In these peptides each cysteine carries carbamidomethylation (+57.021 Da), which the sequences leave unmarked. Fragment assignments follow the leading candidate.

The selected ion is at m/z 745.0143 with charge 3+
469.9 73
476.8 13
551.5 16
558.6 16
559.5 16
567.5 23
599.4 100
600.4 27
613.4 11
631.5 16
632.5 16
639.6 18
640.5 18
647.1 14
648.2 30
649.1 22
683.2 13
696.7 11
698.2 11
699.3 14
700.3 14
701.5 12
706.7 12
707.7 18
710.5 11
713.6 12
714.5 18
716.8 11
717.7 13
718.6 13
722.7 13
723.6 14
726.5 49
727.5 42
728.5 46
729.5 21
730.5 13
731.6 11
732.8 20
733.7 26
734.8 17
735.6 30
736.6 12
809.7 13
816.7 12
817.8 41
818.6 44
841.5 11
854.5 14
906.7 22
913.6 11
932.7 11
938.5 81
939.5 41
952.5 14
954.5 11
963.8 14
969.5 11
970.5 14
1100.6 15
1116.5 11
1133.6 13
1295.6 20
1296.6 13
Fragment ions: no ion series assigned
Assignment: unassigned

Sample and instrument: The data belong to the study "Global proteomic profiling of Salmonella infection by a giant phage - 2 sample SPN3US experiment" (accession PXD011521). The enzyme used for digestion was trypsin. The data come from LTQ Orbitrap Velos. MS2 resolution: low (0.5 m/z tolerance).